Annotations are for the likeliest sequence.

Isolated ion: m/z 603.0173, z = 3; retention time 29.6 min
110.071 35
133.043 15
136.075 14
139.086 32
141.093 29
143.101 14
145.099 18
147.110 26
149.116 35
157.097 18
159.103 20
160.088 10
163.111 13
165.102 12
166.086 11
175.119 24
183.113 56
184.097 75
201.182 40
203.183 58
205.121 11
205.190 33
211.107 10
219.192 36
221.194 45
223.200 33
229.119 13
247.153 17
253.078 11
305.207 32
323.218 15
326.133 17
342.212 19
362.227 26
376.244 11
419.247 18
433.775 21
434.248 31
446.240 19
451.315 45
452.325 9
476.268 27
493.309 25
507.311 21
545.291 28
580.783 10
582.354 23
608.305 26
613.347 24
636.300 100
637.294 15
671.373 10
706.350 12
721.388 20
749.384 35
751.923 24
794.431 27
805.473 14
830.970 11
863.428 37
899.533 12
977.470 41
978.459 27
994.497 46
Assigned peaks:
m/z 451.315: y1
m/z 305.207: whole tag
m/z 434.248: b1
m/z 794.431: y4
m/z 613.347: b5^2+
m/z 582.354: y2
m/z 433.775: b2^2+
m/z 507.311: b3^2+
Call: [iTRAQ8plex]-EK[iTRAQ8plex]FPDMK[iTRAQ8plex], 0.90
Calculated monoisotopic mass: 1806.0478 Da
Mass error: -9.8 ppm
Explained intensity: 14%
Protein match: Chitinase (C7M84_004889, A0A423TJ81)
Residues: 117-123

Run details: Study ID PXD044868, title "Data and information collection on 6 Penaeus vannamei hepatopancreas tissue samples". Taxon: Penaeus vannamei. Hepatopancreas protein extraction, iTRAQ labelling of pooled subgroups (3 per group), LC-MS/MS on a Q Exactive HF. The protease used was trypsin. Mass spectrometer used: Q Exactive HF.